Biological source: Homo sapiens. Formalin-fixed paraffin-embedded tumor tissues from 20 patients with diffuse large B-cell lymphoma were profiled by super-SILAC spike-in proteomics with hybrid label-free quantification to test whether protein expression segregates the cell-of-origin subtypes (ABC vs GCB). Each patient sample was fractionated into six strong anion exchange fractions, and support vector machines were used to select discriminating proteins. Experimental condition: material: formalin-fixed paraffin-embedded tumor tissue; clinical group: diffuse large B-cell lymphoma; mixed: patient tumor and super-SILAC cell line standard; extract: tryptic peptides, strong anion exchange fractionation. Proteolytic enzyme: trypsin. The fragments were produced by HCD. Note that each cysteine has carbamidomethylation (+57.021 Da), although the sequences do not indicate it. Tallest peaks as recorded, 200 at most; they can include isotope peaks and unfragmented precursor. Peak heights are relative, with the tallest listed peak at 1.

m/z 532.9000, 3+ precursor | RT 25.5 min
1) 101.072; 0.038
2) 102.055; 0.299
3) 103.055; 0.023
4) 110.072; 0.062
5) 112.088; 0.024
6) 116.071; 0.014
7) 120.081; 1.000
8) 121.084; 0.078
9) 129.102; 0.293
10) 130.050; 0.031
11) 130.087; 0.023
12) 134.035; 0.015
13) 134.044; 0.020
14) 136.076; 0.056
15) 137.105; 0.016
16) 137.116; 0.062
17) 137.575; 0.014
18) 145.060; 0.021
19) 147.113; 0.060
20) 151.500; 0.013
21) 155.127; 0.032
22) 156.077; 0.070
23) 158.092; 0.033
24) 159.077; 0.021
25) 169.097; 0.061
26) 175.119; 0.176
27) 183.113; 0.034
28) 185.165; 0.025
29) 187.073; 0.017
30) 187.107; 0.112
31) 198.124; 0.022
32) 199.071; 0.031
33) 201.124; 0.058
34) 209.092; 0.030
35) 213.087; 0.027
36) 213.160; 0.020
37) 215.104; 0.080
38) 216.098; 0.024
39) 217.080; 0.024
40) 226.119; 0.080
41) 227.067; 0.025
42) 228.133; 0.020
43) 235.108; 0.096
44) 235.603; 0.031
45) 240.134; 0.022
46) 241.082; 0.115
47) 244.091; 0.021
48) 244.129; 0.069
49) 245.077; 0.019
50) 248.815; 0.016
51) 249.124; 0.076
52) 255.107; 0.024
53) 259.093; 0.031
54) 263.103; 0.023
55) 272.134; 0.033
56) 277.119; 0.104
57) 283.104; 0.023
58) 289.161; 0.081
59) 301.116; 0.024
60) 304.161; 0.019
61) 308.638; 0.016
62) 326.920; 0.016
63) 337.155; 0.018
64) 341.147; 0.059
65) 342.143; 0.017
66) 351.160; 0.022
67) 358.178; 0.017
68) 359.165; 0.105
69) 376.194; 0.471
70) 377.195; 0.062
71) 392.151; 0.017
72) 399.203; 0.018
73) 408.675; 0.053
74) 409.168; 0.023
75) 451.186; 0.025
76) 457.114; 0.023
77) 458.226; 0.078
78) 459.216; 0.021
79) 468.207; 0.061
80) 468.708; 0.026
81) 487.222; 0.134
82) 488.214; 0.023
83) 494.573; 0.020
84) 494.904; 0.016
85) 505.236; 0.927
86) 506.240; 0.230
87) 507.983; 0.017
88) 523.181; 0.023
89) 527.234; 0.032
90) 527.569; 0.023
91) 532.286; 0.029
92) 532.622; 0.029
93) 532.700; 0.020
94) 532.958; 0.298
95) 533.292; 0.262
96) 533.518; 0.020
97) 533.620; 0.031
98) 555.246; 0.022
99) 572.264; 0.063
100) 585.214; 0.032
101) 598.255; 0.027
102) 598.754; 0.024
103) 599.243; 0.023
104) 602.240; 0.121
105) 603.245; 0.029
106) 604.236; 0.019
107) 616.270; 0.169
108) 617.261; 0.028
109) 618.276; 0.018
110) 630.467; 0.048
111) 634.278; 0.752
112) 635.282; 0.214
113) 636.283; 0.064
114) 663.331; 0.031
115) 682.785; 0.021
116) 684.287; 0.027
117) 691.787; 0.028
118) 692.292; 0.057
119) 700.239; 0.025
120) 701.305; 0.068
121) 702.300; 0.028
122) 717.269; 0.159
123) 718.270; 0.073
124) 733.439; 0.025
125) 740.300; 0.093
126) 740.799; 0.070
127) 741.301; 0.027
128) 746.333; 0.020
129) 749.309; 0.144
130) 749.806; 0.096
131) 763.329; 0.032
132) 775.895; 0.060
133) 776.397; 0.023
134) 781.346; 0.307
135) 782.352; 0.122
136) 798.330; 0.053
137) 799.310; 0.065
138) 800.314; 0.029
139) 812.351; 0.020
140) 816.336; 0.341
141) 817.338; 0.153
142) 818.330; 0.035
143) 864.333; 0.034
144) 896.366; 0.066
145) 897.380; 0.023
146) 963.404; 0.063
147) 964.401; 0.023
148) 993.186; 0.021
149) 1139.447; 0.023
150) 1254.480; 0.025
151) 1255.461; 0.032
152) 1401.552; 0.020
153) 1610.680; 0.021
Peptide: VDKDNEDFQ[Deamidated]ESNR
Estimated probability: 0.99
Modified residues: deamidation on Q9
Formula: C64H97N19O29
Mass error: +5.1 ppm
Intensity explained: 70%
Protein match: Ceruloplasmin (CP, P00450)
Protein positions: 246-258
Organism: Homo sapiens
Order taken from the database: none
Labelled peaks:
175.119 y1
289.161 y2
376.194 y3
505.236 y4
634.278 y5
781.346 y6
896.366 y7
1139.447 y9
1254.480 y10
691.787 y11++
749.309 y12++
215.104 b2
458.226 b4
572.264 b5
701.305 b6
351.160 b6++
816.336 b7
408.675 b7++
963.404 b8
158.092 y1-NH3
272.134 y2-NH3
358.178 y3-H2O
359.165 y3-NH3
487.222 y4-H2O
488.214 y4-NH3
616.270 y5-H2O
617.261 y5-NH3
308.638 y5-H2O++
763.329 y6-H2O
682.785 y11-H2O++
740.300 y12-H2O++
555.246 b5-NH3
684.287 b6-NH3
798.330 b7-H2O
799.310 b7-NH3
602.240 b10-H2O++
187.107 a2
199.071 ES-H2O internal
216.098 NE-CO internal
217.080 ES internal
227.067 ED-H2O internal
235.108 DF-CO internal
241.082 Q[Deamidated]E-H2O internal
244.091 NE internal
244.129 DK internal
245.077 ED internal
249.124 FQ[Deamidated]-CO internal
259.093 Q[Deamidated]E internal
263.103 DF internal
277.119 FQ[Deamidated] internal
102.055 imm E
112.088 imm R-NH3
120.081 imm F
121.084 imm F 13C
377.195 y3 13C
506.240 y4 13C
635.282 y5 13C
636.283 y5 13C2
740.799 y12-H2O++ 13C
741.301 y12-H2O++ 13C2
749.806 y12++ 13C
782.352 y6 13C
800.314 b7-NH3 13C
817.338 b7 13C
964.401 b8 13C